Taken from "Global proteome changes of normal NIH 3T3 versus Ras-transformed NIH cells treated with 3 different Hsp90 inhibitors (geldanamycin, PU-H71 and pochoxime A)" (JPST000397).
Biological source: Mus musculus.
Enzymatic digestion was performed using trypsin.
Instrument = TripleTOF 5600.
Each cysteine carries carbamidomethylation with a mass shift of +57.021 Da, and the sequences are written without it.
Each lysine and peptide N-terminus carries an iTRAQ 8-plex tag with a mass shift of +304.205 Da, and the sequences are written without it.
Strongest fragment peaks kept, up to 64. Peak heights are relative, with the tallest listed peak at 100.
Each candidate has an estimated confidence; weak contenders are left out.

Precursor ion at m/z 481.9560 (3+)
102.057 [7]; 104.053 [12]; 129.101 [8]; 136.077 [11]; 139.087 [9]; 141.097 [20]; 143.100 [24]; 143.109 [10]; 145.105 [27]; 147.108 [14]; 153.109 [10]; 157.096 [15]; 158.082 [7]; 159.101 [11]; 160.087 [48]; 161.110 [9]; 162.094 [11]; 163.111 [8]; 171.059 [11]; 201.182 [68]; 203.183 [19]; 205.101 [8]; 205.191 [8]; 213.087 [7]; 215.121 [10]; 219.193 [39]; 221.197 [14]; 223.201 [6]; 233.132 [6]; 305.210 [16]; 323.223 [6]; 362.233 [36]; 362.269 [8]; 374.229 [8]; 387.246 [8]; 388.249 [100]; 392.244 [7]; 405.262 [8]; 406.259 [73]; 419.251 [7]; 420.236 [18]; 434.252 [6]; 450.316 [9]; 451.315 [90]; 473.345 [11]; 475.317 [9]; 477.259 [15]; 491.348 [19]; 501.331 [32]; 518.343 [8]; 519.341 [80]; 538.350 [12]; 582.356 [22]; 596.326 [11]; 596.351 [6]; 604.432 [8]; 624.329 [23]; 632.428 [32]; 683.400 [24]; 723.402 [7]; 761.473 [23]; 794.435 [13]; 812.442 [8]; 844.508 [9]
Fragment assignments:
- imm M, 104.053
- intact tag, 305.210
- b1, 406.259
- y1, 451.315
- a2, 491.348
- b2-H2O, 501.331
- b2, 519.341
- y2, 582.356
- a3, 604.432
- b3, 632.428
- y3, 683.400
- b4, 761.473
- y4-H2O, 794.435
- y4, 812.442
- b5-H2O, 844.508
Possible identities:
  TIIETMK	99%
Chemical formula: C50[13C]14H114N14[15N]2O18S; Explained intensity: 37%; Protein's organism: Mus musculus; Stretches of unproven order: none